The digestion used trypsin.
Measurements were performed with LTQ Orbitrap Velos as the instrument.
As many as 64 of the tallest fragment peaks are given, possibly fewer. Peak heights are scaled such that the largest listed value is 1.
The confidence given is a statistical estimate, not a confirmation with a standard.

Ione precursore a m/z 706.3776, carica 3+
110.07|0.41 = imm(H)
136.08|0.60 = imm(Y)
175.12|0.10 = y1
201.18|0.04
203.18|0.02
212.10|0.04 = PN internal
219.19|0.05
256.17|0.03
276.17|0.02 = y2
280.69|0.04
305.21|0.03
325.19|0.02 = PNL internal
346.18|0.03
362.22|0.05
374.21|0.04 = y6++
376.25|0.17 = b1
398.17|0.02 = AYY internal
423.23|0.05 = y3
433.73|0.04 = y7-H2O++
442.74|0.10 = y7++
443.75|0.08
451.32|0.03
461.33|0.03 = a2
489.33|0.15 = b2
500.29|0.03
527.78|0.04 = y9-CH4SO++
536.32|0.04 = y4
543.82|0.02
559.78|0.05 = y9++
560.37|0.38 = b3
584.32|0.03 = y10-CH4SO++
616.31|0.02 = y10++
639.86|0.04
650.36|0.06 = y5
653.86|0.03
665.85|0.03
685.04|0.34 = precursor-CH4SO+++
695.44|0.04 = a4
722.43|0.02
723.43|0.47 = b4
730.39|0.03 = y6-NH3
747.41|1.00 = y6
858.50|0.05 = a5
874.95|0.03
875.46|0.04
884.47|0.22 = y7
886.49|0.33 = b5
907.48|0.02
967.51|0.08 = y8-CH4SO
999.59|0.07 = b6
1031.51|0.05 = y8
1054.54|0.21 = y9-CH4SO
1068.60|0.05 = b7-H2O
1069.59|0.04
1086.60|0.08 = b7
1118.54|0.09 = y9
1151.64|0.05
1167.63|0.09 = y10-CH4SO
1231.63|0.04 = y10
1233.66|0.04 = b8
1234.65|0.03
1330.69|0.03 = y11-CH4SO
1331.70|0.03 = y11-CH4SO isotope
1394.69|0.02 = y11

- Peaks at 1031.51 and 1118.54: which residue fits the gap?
  Subtraction gives 87.03, which matches the residue mass of serine (S) (87.03).

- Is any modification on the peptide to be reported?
  Yes, this peptide has an iTRAQ 8-plex tag on the N-terminus and oxidation on M8.

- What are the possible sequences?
  1. (+304.21)-AIAYYLSM(+15.99)HPNLFTR (prob. 0.99)

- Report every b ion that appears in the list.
  b1, b2, b3, b4, b5, b6, b7 and b8.